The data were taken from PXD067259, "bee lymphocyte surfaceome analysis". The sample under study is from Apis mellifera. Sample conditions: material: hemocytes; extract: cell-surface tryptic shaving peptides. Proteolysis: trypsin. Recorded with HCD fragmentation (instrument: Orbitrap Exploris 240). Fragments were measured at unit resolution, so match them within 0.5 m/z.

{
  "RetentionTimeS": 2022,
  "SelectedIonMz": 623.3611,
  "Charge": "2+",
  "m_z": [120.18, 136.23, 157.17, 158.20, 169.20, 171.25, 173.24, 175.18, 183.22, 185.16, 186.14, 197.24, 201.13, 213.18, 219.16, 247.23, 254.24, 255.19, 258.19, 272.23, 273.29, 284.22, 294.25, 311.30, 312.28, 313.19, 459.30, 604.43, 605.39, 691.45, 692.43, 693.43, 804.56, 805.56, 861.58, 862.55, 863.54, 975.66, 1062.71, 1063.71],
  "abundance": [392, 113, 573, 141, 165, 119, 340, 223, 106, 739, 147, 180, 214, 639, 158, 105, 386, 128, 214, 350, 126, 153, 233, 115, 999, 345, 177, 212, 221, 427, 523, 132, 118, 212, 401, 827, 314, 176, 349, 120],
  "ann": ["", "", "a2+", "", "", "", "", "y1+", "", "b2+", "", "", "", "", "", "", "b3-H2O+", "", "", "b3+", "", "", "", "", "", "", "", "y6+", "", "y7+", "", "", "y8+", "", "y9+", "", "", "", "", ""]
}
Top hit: ALSLGLSGTSALR
Match probability: 0.99
Could also be: none close
Formula: C53H96N16O18
Theoretical neutral mass: 1244.7089 Da
Measured neutral mass: 1244.708 Da
Specificity: one end was not made by the enzyme
Order not shown by the fragments: A1-L2, G8-L12